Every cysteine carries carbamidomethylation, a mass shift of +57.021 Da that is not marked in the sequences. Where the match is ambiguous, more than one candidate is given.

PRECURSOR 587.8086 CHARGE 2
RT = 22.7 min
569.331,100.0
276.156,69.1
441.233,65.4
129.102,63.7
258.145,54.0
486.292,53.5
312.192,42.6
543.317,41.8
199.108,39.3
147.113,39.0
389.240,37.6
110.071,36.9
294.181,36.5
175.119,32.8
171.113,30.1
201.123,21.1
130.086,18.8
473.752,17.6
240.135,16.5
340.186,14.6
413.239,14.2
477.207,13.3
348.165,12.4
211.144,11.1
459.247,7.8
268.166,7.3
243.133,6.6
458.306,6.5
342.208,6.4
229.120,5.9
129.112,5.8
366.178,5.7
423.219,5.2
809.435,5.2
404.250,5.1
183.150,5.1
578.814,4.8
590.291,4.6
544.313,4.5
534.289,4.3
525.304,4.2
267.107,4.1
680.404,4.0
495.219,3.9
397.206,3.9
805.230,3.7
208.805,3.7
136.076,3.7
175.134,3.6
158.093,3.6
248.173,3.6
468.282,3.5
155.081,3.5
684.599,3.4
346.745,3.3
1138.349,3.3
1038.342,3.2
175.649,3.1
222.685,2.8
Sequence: EVHELYKEK (0.99)
Modified residues: none
Chemical formula: C53H83N13O17
Monoisotopic mass: 1173.6030 Da
Precursor mass error: -0.3 ppm
Intensity explained: 44%
Bonds covered: 6 of 8
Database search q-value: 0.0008
Protein match: RNA-binding protein RO60 (RO60, P10155)
Measured neutral mass: 1173.603 Da
Stretches of unproven order: E1-V2, L5-Y6
Fragment ions: 147.113 [y1], 276.156 [y2], 404.250 [y3], 680.404 [y5], 809.435 [y6], 473.752 [y7(2+)], 229.120 [b2], 366.178 [b3], 495.219 [b4], 129.102 [y1-H2O], 130.086 [y1-NH3], 258.145 [y2-H2O], 348.165 [b3-H2O], 477.207 [b4-H2O], 590.291 [b5-H2O], 441.233 [b7-H2O(2+)], 201.123 [a2], 534.289 [int(ELYK)], 110.071 [imm. H], 136.076 [imm. Y]

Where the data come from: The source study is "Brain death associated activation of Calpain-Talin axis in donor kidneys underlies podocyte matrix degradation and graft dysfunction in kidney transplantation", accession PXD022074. Taxonomy: Homo sapiens. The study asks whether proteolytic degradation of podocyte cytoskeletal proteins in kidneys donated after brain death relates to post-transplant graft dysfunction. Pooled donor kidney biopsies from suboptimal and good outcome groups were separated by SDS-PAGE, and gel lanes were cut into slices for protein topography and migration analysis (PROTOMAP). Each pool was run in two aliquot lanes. Sample conditions: run type: fraction series; material: kidney cortex biopsy, pooled; fraction: gel slice 12. Cleavage enzyme: trypsin. Instrument | Q Exactive HF.